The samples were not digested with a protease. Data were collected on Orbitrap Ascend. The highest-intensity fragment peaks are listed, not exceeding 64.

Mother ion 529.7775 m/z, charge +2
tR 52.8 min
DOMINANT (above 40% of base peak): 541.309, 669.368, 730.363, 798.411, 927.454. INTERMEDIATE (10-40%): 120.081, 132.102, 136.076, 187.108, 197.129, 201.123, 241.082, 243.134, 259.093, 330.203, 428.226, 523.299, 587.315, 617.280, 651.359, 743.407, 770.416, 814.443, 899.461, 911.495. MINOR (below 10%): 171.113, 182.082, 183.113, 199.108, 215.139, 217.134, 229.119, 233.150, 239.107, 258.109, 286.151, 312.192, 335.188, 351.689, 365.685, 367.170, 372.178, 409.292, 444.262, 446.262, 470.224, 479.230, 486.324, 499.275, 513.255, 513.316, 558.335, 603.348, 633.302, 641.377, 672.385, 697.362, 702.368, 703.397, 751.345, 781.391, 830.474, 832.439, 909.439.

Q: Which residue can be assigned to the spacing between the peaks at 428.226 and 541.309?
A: The match is leucine or isoleucine (L/I): gap 113.083, residue mass 113.084.

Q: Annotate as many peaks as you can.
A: 132.10 is y(1); 702.37 is y(6); 286.15 is b(2); 428.23 is b(4); 541.31 is b(5); 669.37 is b(6); 335.19 is b(6)²⁺; 798.41 is b(7); 927.45 is b(8); 243.13 is y(2)-H2O; 372.18 is y(3)-H2O; 911.50 is y(8)-H2O; 523.30 is b(5)-H2O; 651.36 is b(6)-H2O; 781.39 is b(7)-NH3; 909.44 is b(8)-H2O; 513.32 is a(5); 641.38 is a(6); 770.42 is a(7); 899.46 is a(8); 241.08 is internal-EE-H2O; 258.11 is internal-QE; 259.09 is internal-EE

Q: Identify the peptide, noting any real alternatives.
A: ERAALQEEL, 99%